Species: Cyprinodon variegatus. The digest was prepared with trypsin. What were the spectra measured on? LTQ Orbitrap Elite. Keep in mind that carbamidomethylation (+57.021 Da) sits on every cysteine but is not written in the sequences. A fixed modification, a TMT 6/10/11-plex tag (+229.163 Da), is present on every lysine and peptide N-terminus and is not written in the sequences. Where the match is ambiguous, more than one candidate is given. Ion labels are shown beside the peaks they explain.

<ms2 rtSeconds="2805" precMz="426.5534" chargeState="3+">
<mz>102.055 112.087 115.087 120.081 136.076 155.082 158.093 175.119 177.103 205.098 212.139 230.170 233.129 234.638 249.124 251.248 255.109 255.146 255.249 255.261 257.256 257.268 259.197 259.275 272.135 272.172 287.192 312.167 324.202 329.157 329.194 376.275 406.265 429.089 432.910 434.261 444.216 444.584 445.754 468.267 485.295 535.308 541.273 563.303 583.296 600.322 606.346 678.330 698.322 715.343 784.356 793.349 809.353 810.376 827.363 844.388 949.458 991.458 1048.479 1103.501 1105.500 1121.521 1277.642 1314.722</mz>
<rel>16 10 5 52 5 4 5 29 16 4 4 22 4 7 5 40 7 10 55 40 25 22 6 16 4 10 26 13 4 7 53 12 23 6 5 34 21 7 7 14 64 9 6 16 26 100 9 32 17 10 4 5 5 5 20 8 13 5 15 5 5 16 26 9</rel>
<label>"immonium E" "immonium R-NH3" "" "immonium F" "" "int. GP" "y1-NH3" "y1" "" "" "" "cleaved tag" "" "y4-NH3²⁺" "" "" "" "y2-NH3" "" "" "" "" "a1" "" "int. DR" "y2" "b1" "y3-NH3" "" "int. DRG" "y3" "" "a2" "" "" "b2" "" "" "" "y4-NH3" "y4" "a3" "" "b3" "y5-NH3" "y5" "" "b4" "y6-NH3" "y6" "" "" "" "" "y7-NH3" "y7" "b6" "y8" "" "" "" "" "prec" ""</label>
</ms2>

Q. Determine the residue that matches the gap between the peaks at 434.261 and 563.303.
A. Measured gap 129.042 versus residue mass 129.043: a match to glutamate (E).

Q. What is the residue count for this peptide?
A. It has 9 residues.

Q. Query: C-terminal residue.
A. Arginine, i.e. R.

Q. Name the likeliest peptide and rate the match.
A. GFEDDRGPR (very strong, 99%)

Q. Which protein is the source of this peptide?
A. Eukaryotic translation initiation factor 3 subunit A (EIF3A, A0A3Q2CF84), residues 905 to 913.

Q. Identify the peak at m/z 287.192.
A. Peak at m/z 287.192, assigned b1: the first residue (G), charge 1+.